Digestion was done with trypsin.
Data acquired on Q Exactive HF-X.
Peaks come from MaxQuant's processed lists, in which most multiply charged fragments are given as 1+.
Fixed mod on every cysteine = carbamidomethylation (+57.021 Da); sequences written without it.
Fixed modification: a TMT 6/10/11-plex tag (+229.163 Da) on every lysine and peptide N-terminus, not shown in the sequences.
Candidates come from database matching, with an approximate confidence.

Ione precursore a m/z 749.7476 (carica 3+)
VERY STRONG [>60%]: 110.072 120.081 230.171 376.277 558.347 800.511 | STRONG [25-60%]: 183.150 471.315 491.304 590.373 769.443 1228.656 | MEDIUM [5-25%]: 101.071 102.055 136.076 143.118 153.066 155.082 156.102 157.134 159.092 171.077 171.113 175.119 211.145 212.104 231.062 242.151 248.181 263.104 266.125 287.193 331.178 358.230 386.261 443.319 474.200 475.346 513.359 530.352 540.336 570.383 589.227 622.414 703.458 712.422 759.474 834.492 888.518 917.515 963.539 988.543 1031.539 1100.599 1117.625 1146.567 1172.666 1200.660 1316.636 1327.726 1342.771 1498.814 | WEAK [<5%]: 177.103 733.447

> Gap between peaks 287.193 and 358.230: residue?
With a residue mass of 71.037, alanine (A) matches the gap of 71.037.

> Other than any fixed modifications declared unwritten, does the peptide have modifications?
No, nothing to report.

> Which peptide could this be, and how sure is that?
1) GALSPGGFDDSTLPLVDK - 99%

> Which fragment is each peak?
  376.277 y1+
  230.171 tag ion
  558.347 b4+
  800.511 y5+
  120.081 immonium F
  590.373 y3+
  491.304 y2+
  471.315 b3+
  769.443 b7+
  183.150 internal LP-CO
  211.145 internal LP
  589.227 internal PGGFDD
  474.200 internal PGGFD
  358.230 b2+
  540.336 b4-H2O+
  712.422 b6+
  703.458 y4+
  1031.539 b9+
  530.352 a4+
  1146.567 b10+
  1316.636 b12-H2O+
  212.104 internal PGG
  263.104 internal FD
  155.082 internal PG
  287.193 b1+
  443.319 a3+
  231.062 internal DD

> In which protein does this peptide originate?
Splicing regulator ARVCF (ARVCF, O00192), residues 861 to 878.